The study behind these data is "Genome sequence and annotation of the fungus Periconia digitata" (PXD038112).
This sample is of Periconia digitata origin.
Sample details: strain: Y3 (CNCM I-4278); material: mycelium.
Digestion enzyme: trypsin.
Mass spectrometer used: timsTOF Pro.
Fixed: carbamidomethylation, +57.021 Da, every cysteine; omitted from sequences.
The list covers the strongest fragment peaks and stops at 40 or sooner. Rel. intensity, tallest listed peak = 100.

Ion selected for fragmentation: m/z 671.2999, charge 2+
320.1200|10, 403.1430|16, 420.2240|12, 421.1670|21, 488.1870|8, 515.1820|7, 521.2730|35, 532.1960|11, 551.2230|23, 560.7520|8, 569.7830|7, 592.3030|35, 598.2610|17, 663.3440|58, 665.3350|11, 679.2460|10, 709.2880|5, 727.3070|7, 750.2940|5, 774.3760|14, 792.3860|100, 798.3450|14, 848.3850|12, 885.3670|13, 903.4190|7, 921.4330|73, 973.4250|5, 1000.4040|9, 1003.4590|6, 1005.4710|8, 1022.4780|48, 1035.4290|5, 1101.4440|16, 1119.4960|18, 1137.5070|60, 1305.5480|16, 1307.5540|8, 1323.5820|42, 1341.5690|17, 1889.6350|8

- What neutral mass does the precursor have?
  A neutral mass of 1340.585 Da follows from (m/z − 1.00728) × 2.

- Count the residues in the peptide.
  The peptide is 12 residues long.

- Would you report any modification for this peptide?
  None.

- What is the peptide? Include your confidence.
  GFDTEEAATLCK [99%]

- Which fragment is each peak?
  792.39 is y7+, 921.43 is y8+, 1137.51 is y10+, 663.34 is y6+, 1022.48 is y9+, 521.27 is y4+, 592.30 is y5+, 421.17 is b4+, 1119.50 is y10-H2O+, 774.38 is y7-H2O+, 420.22 is y3+, 532.20 is b5-H2O+, 679.25 is b6+, 320.12 is b3+, 560.75 is y10-NH3++, 1005.47 is y9-NH3+, 903.42 is y8-H2O+, 750.29 is b7+
Further peaks fit a co-eluting peptide: ELTDSAEEMYR/2 at m/z 672.29, with 598.26 is y4+, 727.31 is y5+, 885.37 is y7+, 1101.44 is y9+